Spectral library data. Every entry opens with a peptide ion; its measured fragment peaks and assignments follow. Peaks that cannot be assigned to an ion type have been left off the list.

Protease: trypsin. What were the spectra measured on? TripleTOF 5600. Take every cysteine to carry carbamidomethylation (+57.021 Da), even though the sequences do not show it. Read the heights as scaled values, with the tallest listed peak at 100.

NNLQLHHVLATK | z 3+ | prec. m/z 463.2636
  110.070 ... 100 = H immonium
  129.102 ... 28 = y_1-H2O+
  130.086 ... 31 = y_1-NH3+
  147.114 ... 21 = y_1+
  212.069 ... 28 = b_2-NH3+
  229.093 ... 28 = b_2+
  230.149 ... 19 = y_2-H2O+
  248.163 ... 28 = y_2+
  319.194 ... 15 = y_3+
  325.152 ... 18 = b_3-NH3+
  432.280 ... 18 = y_4+
  457.590 ... 29 = parent-NH3+++
  470.249 ... 19 = b_8-NH3++
  514.807 ... 25 = y_9-H2O++
  531.350 ... 31 = y_5+
  637.370 ... 22 = y_11++
  668.409 ... 63 = y_6+
  805.465 ... 22 = y_7+
  918.552 ... 31 = y_8+
  1046.610 ... 28 = y_9+
  1159.688 ... 46 = y_10+
Confidence: 99%

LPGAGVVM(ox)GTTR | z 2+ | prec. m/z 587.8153
  175.119 ... 15 = y_1+
  211.146 ... 18 = b_2+
  268.165 ... 9 = b_3+
  339.205 ... 13 = b_4+
  434.236 ... 28 = y_4+
  467.296 ... 7 = a_6+
  495.299 ... 9 = b_6+
  522.266 ... 13 = y_11-H2O++
  531.277 ... 92 = y_11++
  616.338 ... 41 = y_6-CH4SO+
  680.328 ... 39 = y_6+
  779.412 ... 19 = y_7+
  836.427 ... 39 = y_8+
  900.485 ... 100 = y_10-CH4SO+
  907.454 ... 26 = y_9+
  964.487 ... 65 = y_10+
Confidence: 99%